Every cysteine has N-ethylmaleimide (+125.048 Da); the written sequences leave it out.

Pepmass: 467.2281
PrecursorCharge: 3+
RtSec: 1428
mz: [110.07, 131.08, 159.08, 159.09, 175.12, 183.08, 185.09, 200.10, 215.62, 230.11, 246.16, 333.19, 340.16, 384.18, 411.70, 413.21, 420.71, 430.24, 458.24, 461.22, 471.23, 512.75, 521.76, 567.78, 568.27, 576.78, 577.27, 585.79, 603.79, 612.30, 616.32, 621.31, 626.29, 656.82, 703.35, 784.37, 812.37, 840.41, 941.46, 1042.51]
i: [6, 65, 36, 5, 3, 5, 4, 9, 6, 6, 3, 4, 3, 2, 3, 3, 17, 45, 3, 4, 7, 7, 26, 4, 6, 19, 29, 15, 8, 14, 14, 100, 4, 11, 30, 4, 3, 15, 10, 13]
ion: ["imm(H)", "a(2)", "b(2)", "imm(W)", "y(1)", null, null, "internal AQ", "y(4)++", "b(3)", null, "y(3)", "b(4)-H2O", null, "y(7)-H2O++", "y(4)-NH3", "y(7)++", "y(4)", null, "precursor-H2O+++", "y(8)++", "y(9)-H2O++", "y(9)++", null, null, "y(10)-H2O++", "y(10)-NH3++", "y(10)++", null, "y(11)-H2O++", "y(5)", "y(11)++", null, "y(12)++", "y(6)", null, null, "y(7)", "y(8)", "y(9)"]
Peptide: SAAQTTHSWPTGR (confidence 99%)
Modifications: none
Molecular formula: C59H90N20O20
Calculated monoisotopic mass: 1398.6640 Da
Mass error: -1.1 ppm
Matched intensity: 92%
Backbone bonds with an ion: 11 of 12
Precursor neutral mass: 1398.662 Da

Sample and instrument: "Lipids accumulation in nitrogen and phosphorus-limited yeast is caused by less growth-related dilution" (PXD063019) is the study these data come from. Organisms in this study: Yarrowia lipolytica and Rhodotorula toruloides. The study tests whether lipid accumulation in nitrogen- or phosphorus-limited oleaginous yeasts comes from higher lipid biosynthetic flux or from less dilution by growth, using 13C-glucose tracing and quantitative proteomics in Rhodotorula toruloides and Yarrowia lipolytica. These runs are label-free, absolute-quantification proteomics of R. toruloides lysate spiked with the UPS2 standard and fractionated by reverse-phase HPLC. Protease used: trypsin. Ions fragmented via HCD.